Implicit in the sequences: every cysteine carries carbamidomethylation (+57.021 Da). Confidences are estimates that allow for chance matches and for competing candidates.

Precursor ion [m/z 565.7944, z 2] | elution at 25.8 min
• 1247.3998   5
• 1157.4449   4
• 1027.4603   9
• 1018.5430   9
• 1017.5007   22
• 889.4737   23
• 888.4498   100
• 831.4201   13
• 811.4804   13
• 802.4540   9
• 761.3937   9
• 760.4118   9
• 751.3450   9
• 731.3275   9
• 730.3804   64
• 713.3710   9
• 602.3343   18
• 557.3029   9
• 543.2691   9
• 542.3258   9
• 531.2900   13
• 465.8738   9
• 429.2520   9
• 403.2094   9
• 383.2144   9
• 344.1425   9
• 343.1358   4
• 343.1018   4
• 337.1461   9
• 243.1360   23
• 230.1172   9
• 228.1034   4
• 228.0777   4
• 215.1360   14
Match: LEGTQAQLDR - 99%
Modified residues: none; Calculated monoisotopic mass: 1129.5728 Da; Matched intensity: 56%; Bond coverage: 6 of 9; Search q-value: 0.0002; Neutral mass: 1129.574 Da; Order taken from the database: Q7-R10
Peak annotations: y4 = 531.2900 | y5 = 602.3343 | y6 = 730.3804 | y7 = 831.4201 | y8 = 888.4498 | y9 = 1017.5007 | b2 = 243.1360 | y6-NH3 = 713.3710 | a2 = 215.1360

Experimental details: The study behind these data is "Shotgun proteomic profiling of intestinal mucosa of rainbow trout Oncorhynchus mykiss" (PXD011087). Taxonomy: Oncorhynchus mykiss. Proteins were digested with trypsin. For these measurements the instrument was TripleTOF 5600.